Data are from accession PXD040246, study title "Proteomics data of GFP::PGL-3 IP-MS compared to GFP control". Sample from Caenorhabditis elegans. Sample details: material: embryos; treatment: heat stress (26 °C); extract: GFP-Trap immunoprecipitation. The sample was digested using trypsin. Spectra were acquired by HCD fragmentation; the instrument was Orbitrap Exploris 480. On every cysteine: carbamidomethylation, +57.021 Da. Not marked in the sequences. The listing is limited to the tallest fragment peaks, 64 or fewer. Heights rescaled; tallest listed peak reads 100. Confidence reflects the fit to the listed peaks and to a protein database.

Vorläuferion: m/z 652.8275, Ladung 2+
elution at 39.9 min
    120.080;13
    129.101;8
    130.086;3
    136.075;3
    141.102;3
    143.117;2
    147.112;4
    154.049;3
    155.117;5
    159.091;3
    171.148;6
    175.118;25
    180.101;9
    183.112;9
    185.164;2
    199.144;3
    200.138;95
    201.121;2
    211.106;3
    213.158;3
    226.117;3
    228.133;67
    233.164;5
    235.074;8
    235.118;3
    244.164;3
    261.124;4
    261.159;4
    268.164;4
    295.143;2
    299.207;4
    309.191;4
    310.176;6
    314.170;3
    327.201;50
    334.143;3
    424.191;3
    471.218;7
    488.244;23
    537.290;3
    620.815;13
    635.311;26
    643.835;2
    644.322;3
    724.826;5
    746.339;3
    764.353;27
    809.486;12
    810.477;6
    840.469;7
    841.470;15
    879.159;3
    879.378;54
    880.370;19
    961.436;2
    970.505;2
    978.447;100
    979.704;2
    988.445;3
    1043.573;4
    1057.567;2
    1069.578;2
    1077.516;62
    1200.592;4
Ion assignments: 175.118 (y1 +R), 488.244 (y4 +PTD), 635.311 (y5 +F), 764.353 (y6 +E), 879.378 (y7 +D), 978.447 (y8 +V), 1077.516 (y9 +V), 228.133 (b2 +NL), 327.201 (b3 +V), 471.218 (y4-NH3), 746.339 (y6-H2O), 211.106 (b2-NH3), 309.191 (b3-H2O), 310.176 (b3-NH3), 200.138 (a2), 299.207 (a3), 171.148 (internal VV-CO), 185.164 (internal LV-CO), 199.144 (internal VV), 213.158 (internal LV), 314.170 (internal VVD), 120.080 (immonium F)
Possible peptides: {"NLVVDEFPTDR": 0.99}
Modified residues: none; Elemental formula: C57H89N15O20; Calculated mass: 1303.6408 Da; Precursor mass error: -0.3 ppm; Matched intensity: 74%; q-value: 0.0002; Protein match: protein kinase C (pkn-1, A0A4V0ILM7); Species: Caenorhabditis elegans; Measured neutral mass: 1303.640 Da